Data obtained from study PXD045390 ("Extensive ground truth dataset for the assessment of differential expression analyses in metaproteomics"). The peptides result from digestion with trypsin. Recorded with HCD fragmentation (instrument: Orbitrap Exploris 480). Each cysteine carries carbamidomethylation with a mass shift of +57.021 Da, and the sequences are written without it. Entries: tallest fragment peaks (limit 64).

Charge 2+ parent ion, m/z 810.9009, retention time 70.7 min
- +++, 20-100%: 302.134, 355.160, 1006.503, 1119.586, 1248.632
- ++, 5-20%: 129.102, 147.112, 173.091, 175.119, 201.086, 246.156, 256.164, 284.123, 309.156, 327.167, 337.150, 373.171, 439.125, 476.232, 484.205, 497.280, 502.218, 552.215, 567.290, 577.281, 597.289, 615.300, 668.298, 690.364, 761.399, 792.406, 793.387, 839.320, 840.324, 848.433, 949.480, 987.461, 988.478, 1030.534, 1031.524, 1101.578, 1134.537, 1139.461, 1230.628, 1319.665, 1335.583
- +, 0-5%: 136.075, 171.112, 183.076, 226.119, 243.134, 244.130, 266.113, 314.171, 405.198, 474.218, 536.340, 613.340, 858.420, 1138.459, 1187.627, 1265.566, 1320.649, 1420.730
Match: EATAELGTSALTAEEK (confident, 99%)
Modifications: none; Calculated monoisotopic mass: 1619.7890 Da; Precursor error: -1.1 ppm; Explained intensity: 69%; Bond coverage: 13 of 15; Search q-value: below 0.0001; Measured neutral mass: 1619.787 Da; Residues whose order the peaks leave open: E1-A2
What each peak is:
  129.102 y1-H2O
  147.112 y1
  171.112 internal LG
  173.091 a2
  183.076 b2-H2O
  201.086 b2
  226.119 internal ATA-H2O
  243.134 internal EL
  244.130 internal ATA
  284.123 b3-H2O
  302.134 b3
  314.171 internal AEL
  355.160 b4-H2O
  373.171 b4
  405.198 y3
  474.218 a5
  476.232 y4
  484.205 b5-H2O
  502.218 b5
  577.281 y5
  597.289 b6-H2O
  615.300 b6
  690.364 y6
  761.399 y7
  848.433 y8
  949.480 y9
  1006.503 y10
  1101.578 y11-H2O
  1119.586 y11
  1230.628 y12-H2O
  1248.632 y12
  1319.665 y13